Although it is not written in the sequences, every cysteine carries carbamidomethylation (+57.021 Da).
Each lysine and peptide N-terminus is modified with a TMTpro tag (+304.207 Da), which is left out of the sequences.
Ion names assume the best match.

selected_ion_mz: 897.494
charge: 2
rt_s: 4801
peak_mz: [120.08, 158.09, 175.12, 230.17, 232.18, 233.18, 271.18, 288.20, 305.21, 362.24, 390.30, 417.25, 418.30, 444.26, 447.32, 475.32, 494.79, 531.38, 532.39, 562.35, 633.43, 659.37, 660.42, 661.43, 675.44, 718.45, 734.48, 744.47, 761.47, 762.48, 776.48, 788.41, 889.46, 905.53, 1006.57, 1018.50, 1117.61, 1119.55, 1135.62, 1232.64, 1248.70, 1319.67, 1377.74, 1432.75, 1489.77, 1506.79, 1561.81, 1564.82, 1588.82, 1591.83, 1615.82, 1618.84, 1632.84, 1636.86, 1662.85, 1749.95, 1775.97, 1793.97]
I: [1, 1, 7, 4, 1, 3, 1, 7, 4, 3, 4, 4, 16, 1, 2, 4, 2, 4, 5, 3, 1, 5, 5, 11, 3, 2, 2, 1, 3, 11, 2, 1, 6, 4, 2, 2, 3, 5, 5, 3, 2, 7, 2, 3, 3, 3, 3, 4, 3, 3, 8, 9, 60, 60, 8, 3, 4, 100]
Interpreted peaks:
y1 +R	175.12
y2 +L	288.20
y3 +E	417.25
y5 +LE	659.37
y6 +E	788.41
y7 +T	889.46
y8 +E	1018.50
y9 +T	1119.55
y10 +L	1232.64
y11 +S	1319.67
y12 +L	1432.75
b1 +G	362.24
b2 +L	475.32
b3 +S	562.35
b4 +L	675.44
b5 +T	776.48
b6 +E	905.53
b7 +T	1006.57
b8 +E	1135.62
b9 +L	1248.70
b10 +E	1377.74
b11 +E	1506.79
y1-NH3	158.09
y2-NH3	271.18
b8-H2O	1117.61
a2	447.32
prec	1793.97
tag ion	305.21
Likeliest peptide: GLSLTETELEELR
Probability correct: 0.99
Mods: only the fixed ones | Share of listed intensity explained: 44% | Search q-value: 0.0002 | Observed mass: 1792.973 Da

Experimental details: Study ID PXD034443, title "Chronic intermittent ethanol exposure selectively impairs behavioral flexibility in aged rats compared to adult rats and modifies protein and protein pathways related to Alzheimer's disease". The sample analysed here came from Rattus norvegicus. Experimental condition: material: hippocampus; time: aged (70 weeks old at start); tmt mix: ethanol gavage and water gavage rats; fraction: 16. Protein cleavage by trypsin. Recorded on Q Exactive HF.